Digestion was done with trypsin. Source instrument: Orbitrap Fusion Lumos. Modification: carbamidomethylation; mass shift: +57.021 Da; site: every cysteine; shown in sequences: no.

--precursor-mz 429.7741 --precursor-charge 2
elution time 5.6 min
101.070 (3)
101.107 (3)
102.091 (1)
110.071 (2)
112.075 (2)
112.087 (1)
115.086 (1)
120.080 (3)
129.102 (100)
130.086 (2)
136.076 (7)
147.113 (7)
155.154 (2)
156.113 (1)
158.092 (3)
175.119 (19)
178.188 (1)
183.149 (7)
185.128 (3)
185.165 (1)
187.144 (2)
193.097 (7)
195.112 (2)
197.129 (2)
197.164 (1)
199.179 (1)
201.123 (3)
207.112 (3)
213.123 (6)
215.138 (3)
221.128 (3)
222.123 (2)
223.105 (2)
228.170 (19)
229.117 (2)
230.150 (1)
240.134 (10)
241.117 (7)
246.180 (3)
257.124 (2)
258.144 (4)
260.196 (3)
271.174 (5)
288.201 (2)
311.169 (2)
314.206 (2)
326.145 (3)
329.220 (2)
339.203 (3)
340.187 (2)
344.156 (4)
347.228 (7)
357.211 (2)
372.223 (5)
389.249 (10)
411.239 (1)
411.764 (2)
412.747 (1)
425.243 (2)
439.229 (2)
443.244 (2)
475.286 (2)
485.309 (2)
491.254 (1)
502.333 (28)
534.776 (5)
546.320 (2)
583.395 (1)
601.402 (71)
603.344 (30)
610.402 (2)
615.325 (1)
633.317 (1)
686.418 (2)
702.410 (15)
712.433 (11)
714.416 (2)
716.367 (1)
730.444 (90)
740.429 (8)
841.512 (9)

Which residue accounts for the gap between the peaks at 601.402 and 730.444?
The peaks are 129.042 apart, matching glutamate (E) with residue mass 129.043.

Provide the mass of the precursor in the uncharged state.
Evaluating 2 × (m/z − 1.00728) gives 857.534 Da.

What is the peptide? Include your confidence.
KEVLTLR
Assignment confidence: 99%
Other contenders: none found

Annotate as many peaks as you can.
730.444 (y6); 601.402 (y5); 502.333 (y4); 175.119 (y1); 712.433 (y6-H2O); 389.249 (y3); 240.134 (b2-H2O); 241.117 (b2-NH3); 372.223 (y3-NH3); 271.174 (y2-NH3); 258.144 (b2); 215.138 (int. LT); 158.092 (y1-NH3); 201.123 (int. EV-CO); 101.107 (a1); 339.203 (b3-H2O); 357.211 (b3); 340.187 (b3-NH3); 314.206 (int. VLT); 187.144 (int. LT-CO); 288.201 (y2); 329.220 (a3); 485.309 (y4-NH3); 197.129 (int. LT-H2O); 229.117 (int. EV); 230.150 (a2); 112.087 (Imm-R-NH3); 583.395 (y5-H2O)

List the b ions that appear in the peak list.
b2 and b3.

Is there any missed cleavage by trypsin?
Yes: after K1 (1 in all).

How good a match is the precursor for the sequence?
The m/z calculates to 429.7740, so the error is +0.2 ppm.